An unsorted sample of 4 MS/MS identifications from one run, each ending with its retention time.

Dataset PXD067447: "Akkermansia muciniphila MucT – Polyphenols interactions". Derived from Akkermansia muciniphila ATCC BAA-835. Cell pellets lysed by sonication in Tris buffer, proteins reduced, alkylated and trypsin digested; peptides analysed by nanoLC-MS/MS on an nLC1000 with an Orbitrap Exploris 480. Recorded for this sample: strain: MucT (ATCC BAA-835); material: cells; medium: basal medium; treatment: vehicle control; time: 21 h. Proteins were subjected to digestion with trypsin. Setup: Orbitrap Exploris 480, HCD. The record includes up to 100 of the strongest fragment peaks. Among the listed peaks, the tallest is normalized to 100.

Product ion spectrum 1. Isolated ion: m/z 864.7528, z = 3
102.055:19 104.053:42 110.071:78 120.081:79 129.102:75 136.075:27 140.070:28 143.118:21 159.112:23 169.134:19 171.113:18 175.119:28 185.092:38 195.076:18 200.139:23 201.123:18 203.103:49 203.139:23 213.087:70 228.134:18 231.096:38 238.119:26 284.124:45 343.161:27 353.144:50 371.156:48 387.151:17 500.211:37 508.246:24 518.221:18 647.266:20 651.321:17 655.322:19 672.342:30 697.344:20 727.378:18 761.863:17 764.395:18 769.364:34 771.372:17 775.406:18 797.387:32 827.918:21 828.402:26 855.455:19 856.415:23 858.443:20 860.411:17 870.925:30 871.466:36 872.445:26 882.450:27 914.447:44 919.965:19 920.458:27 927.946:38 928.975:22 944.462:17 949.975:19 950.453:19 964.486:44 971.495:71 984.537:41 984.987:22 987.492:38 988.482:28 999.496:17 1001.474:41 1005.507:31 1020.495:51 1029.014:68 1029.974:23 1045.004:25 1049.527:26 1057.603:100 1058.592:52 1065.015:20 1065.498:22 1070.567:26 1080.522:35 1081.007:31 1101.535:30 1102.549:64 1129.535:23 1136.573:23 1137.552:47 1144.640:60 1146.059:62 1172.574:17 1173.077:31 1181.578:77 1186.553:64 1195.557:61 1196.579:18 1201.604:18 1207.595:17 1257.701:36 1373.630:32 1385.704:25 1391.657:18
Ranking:
1) ETASFEALRPSSDMVGLEHAFNLA: 99%
Peaks accounted for:
y2	203.139
y6	672.342
y9	971.495
y10	1070.567
y11	1201.604
y16^2	872.445
y17^2	928.975
y18^2	964.486
y19^2	1029.014
y21^2	1146.059
y22^2	1181.578
b2	231.096
b9	1005.507
b10	1102.549
b13	1391.657
b20^2	1065.015
b22^2	1195.557
y6-17	655.322
y17-18^2	919.965
y17-17^2	920.458
y21-17^2	1137.552
y22-17^2	1173.077
b2-18	213.087
b3-18	284.124
b4-18	371.156
b5-18	518.221
b6-18	647.266
b9-18	987.492
b9-17	988.482
b11-17	1172.574
b13-18	1373.630
b19-18^2	1020.495
b21-18^2	1129.535
b22-18^2	1186.553
a1	102.055
a2	203.103
internal-GL-28	143.118
internal-GL	171.113
internal-PS	185.092
internal-NL-28	200.139
internal-NL	228.134
internal-PSSD	387.151
imm M	104.053
imm H	110.071
imm F	120.081
Retention time: 43.5 min

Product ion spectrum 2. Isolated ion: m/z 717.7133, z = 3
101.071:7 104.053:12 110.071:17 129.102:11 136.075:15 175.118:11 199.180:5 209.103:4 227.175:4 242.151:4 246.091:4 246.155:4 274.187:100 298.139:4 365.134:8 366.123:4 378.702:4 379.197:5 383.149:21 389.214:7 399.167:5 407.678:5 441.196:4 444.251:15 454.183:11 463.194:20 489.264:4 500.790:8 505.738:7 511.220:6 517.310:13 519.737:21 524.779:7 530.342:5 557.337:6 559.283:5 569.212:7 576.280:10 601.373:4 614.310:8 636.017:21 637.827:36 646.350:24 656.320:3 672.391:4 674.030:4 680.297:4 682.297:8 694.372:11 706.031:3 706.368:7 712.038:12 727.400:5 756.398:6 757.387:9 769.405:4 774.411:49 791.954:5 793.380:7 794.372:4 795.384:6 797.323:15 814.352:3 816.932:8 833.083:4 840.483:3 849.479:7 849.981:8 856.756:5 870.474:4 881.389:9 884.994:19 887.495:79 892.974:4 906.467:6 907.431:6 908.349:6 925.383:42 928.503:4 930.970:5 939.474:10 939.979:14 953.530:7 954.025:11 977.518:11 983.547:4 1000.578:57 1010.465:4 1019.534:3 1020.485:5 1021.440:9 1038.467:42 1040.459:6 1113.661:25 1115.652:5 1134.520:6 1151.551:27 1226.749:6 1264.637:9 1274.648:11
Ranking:
1) MNHADLDQLLILQEKDVR: 99%
Peaks accounted for:
y1	175.118
y2	274.187
y3	389.214
y4	517.310
y5	646.350
y6	774.411
y7	887.495
y7^2	444.251
y8	1000.578
y8^2	500.790
y9	1113.661
y9^2	557.337
y10	1226.749
y13^2	791.954
y14^2	849.479
y15^2	884.994
y16^2	953.530
y16^3	636.017
y17^3	674.030
b2	246.091
b3	383.149
b4	454.183
b5	569.212
b6	682.297
b7	797.323
b7^2	399.167
b8	925.383
b8^2	463.194
b9	1038.467
b9^2	519.737
b10	1151.551
b10^2	576.280
b11	1264.637
b16^2	939.474
y6-18	756.398
y6-17	757.387
y6-18^2	378.702
y6-17^2	379.197
y7-17	870.474
y8-17	983.547
b3-17	366.123
b8-17	908.349
b9-17	1021.440
b9-17^2	511.220
b10-17	1134.520
b16-17^2	930.970
precursor-17^3	712.038
internal-LL-28	199.180
internal-HA	209.103
internal-LL	227.175
internal-QL	242.151
imm Q	101.071
imm M	104.053
imm H	110.071
y14^2+i	849.981
b16^2+i	939.979
y16^2+i	954.025
Retention time: 31.6 min

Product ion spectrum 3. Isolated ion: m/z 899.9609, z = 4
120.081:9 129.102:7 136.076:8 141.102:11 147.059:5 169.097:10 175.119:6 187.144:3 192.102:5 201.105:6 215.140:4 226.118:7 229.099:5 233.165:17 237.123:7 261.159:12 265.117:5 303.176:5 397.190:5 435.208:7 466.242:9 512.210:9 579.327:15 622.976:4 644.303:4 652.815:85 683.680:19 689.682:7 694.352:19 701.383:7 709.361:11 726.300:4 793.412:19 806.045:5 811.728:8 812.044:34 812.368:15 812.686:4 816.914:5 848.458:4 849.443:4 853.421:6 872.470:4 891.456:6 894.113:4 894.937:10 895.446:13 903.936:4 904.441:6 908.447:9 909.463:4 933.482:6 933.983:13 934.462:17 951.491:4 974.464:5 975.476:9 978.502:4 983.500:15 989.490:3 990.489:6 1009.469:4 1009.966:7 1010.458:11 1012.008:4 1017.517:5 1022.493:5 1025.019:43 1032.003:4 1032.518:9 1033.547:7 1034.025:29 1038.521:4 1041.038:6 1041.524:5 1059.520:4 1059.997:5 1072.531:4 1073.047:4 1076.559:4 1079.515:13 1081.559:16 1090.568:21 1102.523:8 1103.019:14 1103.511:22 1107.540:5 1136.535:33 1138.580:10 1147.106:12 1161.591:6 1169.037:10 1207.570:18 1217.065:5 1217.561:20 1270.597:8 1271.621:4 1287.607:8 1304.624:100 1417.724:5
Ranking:
1) FIC(pam)SNAGLRQKVEDYAVTILPAGGNDVDLYQR: 85%
Peaks accounted for:
y1	175.119
y2	303.176
y3	466.242
y4	579.327
y5	694.352
y6	793.412
y7	908.447
y8	1022.493
y9	1079.515
y10	1136.535
y11	1207.570
y12	1304.624
y12^2	652.815
y13	1417.724
y13^2	709.361
b2	261.159
b3	435.208
b10	1161.591
b14^2	816.914
b16^3	622.976
b17^2	983.500
b18^2	1034.025
b18^3	689.682
b19^2	1090.568
b20^2	1147.106
y12-17	1287.607
y12-17^2	644.303
y19-17^2	1032.003
b18-18^2	1025.019
b19-18^2	1081.559
b20-17^2	1138.580
a2	233.165
precursor-18^4	895.446
internal-PA-28	141.102
internal-PA	169.097
internal-TI-28	187.144
internal-TI	215.140
internal-PAG	226.118
internal-PAGGND	512.210
imm F	120.081
imm Y	136.076
Retention time: 37.9 min

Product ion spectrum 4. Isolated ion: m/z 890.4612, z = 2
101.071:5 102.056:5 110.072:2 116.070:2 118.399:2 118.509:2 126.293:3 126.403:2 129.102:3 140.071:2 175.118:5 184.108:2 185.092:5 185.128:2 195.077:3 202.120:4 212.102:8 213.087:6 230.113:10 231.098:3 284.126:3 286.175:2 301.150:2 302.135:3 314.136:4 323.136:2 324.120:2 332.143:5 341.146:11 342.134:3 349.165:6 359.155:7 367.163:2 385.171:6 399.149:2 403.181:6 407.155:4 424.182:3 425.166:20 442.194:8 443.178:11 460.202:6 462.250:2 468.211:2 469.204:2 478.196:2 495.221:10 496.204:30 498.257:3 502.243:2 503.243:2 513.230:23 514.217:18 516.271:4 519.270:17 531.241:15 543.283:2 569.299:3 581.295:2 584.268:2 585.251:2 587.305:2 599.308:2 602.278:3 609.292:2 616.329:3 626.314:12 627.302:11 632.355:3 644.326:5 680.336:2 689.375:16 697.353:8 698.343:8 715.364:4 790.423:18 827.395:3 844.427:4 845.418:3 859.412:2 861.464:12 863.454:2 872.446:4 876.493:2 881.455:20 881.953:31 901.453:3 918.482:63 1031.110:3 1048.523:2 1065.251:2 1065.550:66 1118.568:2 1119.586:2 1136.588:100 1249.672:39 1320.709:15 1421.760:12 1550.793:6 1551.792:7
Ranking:
1) QTETAIAFGATGIGLC(pam)R: 90%
Peaks accounted for:
y1	175.118
y2	349.165
y3	462.250
y4	519.270
y5	632.355
y6	689.375
y7	790.423
y8	861.464
y9	918.482
y10	1065.550
y11	1136.588
y12	1249.672
y13	1320.709
y14	1421.760
y15	1550.793
b2	230.113
b3	359.155
b4	460.202
b5	531.241
b6	644.326
b7	715.364
y4-17	502.243
y10-17	1048.523
y11-18	1118.568
y12-18^2	616.329
b2-18	212.102
b2-17	213.087
b3-18	341.146
b4-18	442.194
b4-17	443.178
b5-18	513.230
b5-17	514.217
b6-18	626.314
b6-17	627.302
b7-18	697.353
b8-18	844.427
a1	101.071
a2	202.120
a5	503.243
precursor-18^2	881.455
internal-AI	185.128
internal-TE	231.098
internal-ETA-18	284.126
internal-TAI	286.175
internal-ETA	302.135
internal-TET-18	314.136
internal-TET	332.143
internal-TETA	403.181
imm E	102.056
precursor-18^2+i	881.953
y15+i	1551.792
Retention time: 33.8 min